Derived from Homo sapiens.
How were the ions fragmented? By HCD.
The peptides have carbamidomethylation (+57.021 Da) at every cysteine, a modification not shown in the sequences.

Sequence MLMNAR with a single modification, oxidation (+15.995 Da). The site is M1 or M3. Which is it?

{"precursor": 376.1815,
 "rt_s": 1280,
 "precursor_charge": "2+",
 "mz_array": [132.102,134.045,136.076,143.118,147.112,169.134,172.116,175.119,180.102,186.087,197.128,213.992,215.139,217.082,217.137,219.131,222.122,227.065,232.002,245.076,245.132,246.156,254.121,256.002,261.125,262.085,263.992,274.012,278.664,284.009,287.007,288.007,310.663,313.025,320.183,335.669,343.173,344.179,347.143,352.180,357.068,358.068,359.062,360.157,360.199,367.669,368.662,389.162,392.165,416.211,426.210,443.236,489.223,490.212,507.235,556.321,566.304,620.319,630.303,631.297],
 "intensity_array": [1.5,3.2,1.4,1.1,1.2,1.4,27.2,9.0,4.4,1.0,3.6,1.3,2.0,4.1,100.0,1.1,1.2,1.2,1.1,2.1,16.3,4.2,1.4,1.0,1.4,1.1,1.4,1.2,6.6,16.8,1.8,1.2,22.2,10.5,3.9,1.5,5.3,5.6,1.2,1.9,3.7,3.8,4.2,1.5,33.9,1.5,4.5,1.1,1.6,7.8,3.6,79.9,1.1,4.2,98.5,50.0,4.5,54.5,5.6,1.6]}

y_5 2+ at 310.663, y_4 at 507.235 and y_5 at 620.319 will fit M3 but will not fit M1. The position is M3, as in MLM(ox)NAR.

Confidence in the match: high
Fragment matches: 175.119: y_1, 246.156: y_2, 360.199: y_3, 507.235: y_4, 254.121: y_4 2+, 620.319: y_5, 310.663: y_5 2+, 245.132: b_2, 392.165: b_3, 343.173: y_3-NH3, 443.236: y_4-CH4SO, 489.223: y_4-H2O, 490.212: y_4-NH3, 222.122: y_4-CH4SO 2+, 556.321: y_5-CH4SO, 278.664: y_5-CH4SO 2+, 217.137: a_2, 367.669: precursor-NH3 2+, 186.087: int(NA), 261.125: int(LM(ox)), 262.085: int(M(ox)N)